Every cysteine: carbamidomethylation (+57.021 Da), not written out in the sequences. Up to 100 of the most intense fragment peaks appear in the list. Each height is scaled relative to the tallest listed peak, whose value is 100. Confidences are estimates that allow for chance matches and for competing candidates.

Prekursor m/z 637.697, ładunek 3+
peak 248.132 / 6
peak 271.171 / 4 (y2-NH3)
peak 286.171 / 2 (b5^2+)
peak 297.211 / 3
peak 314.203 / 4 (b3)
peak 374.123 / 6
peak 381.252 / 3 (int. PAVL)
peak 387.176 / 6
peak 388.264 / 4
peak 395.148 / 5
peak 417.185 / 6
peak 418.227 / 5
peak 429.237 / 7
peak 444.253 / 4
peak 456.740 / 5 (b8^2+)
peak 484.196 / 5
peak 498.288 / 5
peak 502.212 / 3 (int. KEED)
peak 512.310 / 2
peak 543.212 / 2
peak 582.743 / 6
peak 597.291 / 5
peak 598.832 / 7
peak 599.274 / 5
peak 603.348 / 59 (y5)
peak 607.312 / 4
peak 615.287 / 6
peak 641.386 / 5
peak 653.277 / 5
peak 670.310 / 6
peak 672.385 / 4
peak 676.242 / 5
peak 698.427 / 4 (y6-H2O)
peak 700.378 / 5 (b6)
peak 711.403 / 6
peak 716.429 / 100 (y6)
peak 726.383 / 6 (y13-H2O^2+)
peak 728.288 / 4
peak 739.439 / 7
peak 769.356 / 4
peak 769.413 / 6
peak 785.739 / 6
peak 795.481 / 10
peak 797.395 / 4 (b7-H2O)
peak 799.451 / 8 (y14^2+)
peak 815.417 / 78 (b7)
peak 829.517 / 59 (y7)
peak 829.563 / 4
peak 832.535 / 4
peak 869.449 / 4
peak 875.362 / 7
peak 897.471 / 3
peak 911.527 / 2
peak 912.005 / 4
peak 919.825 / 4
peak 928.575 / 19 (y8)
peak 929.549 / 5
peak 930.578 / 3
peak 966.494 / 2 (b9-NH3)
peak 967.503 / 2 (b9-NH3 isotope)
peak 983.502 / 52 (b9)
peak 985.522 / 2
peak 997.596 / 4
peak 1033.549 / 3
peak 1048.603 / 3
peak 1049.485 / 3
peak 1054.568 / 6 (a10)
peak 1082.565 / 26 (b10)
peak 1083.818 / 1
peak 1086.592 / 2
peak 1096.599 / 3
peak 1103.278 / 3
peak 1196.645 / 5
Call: SLLKEEDPAVLISEVLR (99%)
Calculated mass: 1910.0724 Da | Matched intensity: 66% | Backbone bonds with an ion: 9 of 16 | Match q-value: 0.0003

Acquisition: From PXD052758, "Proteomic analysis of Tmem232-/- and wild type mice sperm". This one is from Mus musculus. Recorded for this sample: material: sperm from caudal epididymis; time: 8 weeks old; multiplexed genotypes: Tmem232 knockout and wild type. Digested with trypsin. Recorded on timsTOF Pro. These are deconvoluted peaks, so an ion of higher charge, the precursor included, can appear at its 1+ m/z.